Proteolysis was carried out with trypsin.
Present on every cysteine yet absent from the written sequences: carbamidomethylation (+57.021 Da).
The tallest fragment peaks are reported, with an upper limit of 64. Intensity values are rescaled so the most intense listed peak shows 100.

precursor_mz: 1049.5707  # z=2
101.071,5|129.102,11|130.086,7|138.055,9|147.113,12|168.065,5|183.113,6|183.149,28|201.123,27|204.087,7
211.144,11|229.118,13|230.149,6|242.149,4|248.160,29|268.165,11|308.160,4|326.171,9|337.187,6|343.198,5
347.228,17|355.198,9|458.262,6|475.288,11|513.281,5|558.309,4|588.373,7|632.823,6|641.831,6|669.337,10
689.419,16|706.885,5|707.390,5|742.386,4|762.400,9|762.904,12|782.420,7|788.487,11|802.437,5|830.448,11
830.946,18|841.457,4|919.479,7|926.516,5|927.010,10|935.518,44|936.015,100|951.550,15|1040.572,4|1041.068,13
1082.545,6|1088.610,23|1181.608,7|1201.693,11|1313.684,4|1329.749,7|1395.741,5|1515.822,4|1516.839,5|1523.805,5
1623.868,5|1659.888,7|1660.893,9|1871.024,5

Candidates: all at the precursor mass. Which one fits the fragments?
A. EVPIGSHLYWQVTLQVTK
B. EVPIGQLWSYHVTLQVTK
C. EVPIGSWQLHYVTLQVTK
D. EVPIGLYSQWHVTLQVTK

Choose C, EVPIGSWQLHYVTLQVTK. b and y ions with a match: 14 for A, 14 for B, 17 for C and 13 for D.

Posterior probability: 0.99
Fragment annotation: y1+ +K = 147.113; y2+ +T = 248.160; y3+ +V = 347.228; y4+ +Q = 475.288; y5+ +L = 588.373; y6+ +T = 689.419; y7+ +V = 788.487; y8+ +Y = 951.550; y9+ +H = 1088.610; y10+ +L = 1201.693; y11+ +Q = 1329.749; y12+ +W = 1515.822; y14+ +GS = 1659.888; y14++ = 830.448; y16++ +PI = 935.518; b2+ +EV = 229.118; b3+ +P = 326.171; y1-H2O+ = 129.102; y1-NH3+ = 130.086; y2-H2O+ = 230.149; y4-NH3+ = 458.262; y16-H2O++ = 926.516; y16-NH3++ = 927.010; b3-H2O+ = 308.160; a2+ = 201.123; prec-H2O++ = 1040.572; internal PI-CO = 183.149; internal PI = 211.144; internal QL = 242.149; internal PIG = 268.165; internal TLQ = 343.198; internal PIGS = 355.198; internal LHYV = 513.281; internal PIGSWQ = 669.337; imm. Q = 101.071; y14++ 13C = 830.946; y14+ 13C = 1660.893